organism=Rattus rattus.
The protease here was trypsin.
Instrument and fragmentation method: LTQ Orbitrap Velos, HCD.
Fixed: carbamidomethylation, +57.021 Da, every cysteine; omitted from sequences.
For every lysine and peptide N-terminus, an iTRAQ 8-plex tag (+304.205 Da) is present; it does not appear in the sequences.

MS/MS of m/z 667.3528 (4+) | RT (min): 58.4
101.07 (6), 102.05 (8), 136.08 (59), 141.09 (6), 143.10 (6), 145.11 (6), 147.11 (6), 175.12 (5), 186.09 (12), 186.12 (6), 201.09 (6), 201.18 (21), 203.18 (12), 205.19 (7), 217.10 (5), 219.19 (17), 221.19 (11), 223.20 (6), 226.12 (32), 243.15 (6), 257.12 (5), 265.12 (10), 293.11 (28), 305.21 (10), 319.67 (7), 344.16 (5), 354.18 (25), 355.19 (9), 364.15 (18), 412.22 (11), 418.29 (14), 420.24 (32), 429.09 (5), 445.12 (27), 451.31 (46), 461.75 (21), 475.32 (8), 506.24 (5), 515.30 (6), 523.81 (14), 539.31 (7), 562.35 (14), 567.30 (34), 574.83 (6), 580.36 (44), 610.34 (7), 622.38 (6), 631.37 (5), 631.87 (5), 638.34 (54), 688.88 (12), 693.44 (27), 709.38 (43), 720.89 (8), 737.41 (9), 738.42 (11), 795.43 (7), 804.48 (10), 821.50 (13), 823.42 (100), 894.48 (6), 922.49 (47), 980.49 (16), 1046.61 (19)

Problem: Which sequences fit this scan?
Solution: DFAANVYEAFSTPQQLEK (confidence 99%)

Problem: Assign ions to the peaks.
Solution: 451.31: y1; 580.36: y2; 693.44: y3; 821.50: y4; 1046.61: y6; 523.81: y6(2+); 420.24: b1; 567.30: b2; 638.34: b3; 709.38: b4; 823.42: b5; 922.49: b6; 562.35: y2-H2O; 804.48: y4-NH3; 515.30: y6-NH3(2+); 539.31: a2; 610.34: a3; 795.43: a5; 894.48: a6; 186.09: internal AN; 201.09: internal EA; 226.12: internal PQ; 257.12: internal QQ; 265.12: internal YE-CO; 293.11: internal YE; 354.18: internal PQQ; 364.15: internal YEA; 101.07: Q immonium; 102.05: E immonium; 136.08: Y immonium; 305.21: intact tag

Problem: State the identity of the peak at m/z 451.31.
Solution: The ion observed at m/z 451.31 is y1. It represents the last residue (K), charge 1+.

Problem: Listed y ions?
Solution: y1, y2, y3, y4 and y6.

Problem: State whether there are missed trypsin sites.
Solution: None were missed.

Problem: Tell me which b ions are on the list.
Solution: b1, b2, b3, b4, b5 and b6.